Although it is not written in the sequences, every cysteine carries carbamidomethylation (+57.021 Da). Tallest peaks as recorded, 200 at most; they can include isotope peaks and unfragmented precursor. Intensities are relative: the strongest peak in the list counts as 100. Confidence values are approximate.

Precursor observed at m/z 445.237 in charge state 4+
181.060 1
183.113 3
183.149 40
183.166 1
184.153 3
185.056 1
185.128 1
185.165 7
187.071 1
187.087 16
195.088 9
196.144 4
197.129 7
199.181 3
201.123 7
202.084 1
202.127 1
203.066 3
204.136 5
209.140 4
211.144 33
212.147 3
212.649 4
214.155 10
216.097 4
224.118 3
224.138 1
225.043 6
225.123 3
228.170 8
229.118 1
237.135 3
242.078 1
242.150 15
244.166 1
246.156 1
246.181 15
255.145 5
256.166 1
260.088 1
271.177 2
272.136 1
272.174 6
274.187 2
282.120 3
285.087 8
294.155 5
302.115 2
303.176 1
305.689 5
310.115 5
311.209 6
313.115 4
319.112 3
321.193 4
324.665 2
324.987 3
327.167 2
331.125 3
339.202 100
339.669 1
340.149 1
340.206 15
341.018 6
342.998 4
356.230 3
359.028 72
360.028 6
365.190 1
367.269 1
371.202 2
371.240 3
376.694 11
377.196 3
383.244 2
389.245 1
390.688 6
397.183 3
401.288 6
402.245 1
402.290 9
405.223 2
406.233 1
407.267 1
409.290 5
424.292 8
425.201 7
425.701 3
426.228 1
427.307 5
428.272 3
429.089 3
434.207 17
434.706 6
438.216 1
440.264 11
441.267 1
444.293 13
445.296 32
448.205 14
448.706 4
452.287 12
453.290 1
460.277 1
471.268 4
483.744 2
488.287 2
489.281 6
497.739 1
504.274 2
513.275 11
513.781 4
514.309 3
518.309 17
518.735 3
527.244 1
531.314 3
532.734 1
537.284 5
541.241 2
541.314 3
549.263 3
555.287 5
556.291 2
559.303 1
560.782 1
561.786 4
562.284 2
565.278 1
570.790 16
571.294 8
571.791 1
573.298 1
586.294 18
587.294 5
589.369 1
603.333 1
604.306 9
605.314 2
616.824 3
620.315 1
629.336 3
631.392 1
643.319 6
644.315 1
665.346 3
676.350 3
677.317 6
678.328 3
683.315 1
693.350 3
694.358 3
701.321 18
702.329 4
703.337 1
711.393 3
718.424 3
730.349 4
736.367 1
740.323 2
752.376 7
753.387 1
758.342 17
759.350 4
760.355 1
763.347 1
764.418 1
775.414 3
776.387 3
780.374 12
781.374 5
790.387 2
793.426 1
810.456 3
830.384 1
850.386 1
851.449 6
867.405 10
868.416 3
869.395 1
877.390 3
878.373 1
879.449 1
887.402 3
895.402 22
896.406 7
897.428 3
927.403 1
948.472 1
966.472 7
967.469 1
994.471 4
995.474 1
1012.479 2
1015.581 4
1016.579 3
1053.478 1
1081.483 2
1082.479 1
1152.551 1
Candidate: unidentified
Neutral mass: 1776.919 Da

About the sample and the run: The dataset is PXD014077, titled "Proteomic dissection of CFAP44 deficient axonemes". Sample origin: Leishmania mexicana MHOM/GT/2001/U1103. Experimental condition: strain: MHOM/GT/2001/U1103 Cas9 T7; material: flagellar skeletons (axonemes) of promastigotes; genotype: parental (Cas9 T7); extract: detergent- and salt-insoluble flagellar skeleton fraction. Proteins were proteolysed with trypsin. The spectra come from Q Exactive, and fragmentation was by HCD.